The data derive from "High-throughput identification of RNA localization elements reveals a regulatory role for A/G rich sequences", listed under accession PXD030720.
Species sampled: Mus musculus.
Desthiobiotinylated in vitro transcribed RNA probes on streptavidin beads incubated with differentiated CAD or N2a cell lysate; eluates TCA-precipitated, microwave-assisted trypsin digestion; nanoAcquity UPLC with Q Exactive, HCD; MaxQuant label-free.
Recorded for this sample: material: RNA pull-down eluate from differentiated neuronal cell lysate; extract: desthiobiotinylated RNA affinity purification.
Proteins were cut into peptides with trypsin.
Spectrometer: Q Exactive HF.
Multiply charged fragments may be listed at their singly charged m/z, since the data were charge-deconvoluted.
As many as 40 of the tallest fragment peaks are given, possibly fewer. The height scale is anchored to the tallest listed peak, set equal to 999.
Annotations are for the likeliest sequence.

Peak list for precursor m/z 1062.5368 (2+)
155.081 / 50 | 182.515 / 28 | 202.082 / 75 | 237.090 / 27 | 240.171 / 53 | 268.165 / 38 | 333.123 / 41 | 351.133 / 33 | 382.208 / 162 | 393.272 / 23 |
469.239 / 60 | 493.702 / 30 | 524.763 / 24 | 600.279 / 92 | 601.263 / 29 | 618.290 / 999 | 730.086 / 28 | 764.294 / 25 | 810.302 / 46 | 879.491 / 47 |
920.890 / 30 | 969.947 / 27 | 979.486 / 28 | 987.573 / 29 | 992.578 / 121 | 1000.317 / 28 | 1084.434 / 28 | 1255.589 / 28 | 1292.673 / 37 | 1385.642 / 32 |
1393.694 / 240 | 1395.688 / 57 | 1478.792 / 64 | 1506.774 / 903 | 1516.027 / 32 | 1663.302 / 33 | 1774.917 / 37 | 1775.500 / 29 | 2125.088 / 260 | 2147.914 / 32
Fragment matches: 237.09 = y2, 351.13 = y3, 618.29 = y6, 879.49 = b8, 992.58 = b9, 1393.69 = b13, 1506.77 = b14, 333.12 = y3-H2O, 600.28 = y6-H2O, 601.26 = y6-NH3, 1478.79 = a14, 155.08 = int(PG), 202.08 = int(NS), 268.17 = int(LPG), 382.21 = int(NLPG), 469.24 = int(PGINS)
Best candidate: VDSILLTHIGDDNLPGINSM
Reliability: strong
Elemental formula: C91H150N24O32S
Precursor mass error: +1.0 ppm
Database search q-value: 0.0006
Protein match: Microtubule-associated protein 1B (Map1b, P14873)
Position in protein: 304-323
Observed mass: 2123.059 Da
Peptide ends: one end was not made by the enzyme
Order taken from the database: V1-H8, G10-N13, P15-I17, S19-M20